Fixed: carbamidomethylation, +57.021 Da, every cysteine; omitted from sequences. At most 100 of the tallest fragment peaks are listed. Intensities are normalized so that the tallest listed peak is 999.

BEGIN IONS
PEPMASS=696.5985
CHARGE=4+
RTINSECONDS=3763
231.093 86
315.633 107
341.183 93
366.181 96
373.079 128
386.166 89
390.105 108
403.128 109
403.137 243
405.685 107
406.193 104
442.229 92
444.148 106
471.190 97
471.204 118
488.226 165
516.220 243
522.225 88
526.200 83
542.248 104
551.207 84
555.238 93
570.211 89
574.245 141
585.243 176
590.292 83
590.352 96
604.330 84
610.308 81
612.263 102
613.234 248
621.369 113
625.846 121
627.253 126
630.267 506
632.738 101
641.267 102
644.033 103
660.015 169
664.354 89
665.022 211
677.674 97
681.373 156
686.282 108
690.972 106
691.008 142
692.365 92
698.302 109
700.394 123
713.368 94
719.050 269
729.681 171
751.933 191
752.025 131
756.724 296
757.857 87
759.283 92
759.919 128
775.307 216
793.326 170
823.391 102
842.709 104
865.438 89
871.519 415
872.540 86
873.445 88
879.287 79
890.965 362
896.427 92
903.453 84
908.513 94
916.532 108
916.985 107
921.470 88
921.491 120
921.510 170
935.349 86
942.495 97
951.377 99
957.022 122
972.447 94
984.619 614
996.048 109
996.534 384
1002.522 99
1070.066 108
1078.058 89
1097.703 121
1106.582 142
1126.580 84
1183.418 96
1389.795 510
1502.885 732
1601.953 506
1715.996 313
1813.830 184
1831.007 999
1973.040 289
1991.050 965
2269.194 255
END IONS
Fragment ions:
871.519 y8
984.619 y9 +L
1097.703 y10 +L
1389.795 y12 +EY
1502.885 y13 +L
751.933 y13++
1601.953 y14 +V
1715.996 y15 +N
1831.007 y16 +D
1991.050 y17 +C
996.048 y17++
664.354 y17+++
756.724 y20+++ +GGY
403.137 b4
516.220 b5 +I
630.267 b7 +GG
793.326 b8 +Y
1973.040 y17-H2O
555.238 b6-H2O
612.263 b7-H2O
613.234 b7-NH3
775.307 b8-H2O
935.349 b9-H2O
488.226 a5
341.183 int. PDK
390.105 int. CDN
406.193 int. LEY
442.229 int. DNVL
Candidates:
* CANGIGGYCDNVLEYLLPDKLLGTK [near certain]
Chemical formula: C122H195N31O39S2 | Calculated monoisotopic mass: 2782.3670 Da | Mass error: -0.8 ppm | Bonds covered: 12 of 24 | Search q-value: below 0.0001 | Protein's organism: Chryseobacterium nematophagum

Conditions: Origin (species): Chryseobacterium nematophagum. Conditions of this sample: material: culture supernatant (secreted proteins); genotype: wild type; time: overnight culture; extract: TCA precipitation. Digested with trypsin. The instrument was timsTOF HT.